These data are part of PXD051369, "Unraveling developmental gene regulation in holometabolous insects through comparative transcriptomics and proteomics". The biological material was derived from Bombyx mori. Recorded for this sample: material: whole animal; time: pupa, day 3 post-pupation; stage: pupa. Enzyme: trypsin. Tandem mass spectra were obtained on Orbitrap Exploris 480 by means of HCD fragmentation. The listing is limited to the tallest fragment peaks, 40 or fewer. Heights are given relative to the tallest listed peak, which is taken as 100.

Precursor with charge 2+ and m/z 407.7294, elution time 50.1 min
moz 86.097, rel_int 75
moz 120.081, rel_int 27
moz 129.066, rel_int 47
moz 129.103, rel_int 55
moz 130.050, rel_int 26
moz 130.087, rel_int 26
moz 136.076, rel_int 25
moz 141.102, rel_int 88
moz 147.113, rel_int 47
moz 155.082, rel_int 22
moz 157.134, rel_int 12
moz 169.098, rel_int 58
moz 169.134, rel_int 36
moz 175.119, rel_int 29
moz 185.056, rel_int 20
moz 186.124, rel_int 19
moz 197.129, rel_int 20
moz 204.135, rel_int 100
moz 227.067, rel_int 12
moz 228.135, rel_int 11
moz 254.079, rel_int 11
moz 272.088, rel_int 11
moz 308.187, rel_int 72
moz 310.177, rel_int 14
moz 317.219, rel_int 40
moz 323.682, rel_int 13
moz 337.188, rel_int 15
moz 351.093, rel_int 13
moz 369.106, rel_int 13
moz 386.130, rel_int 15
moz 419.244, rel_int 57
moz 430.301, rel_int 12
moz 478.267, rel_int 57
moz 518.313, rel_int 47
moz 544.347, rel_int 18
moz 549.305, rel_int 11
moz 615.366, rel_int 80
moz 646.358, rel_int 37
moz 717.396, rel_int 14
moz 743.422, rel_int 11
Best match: PAPAPAYK
Confidence: 0.99
Competing matches: none
PTMs: none
Theoretical neutral mass: 813.4385 Da
Cleavages seen: 6 of 7
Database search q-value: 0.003
Species: Bombyx mori
Observed mass: 813.444 Da
Termini: one end was not made by the enzyme
Order not shown by the fragments: P5-A6
Assigned peaks: 147.113: y1, 310.177: y2, 478.267: y4, 549.305: y5, 646.358: y6, 323.682: y6++, 717.396: y7, 169.098: b2, 337.188: b4, 129.103: y1-H2O, 130.087: y1-NH3, 141.102: a2, 136.076: immonium Y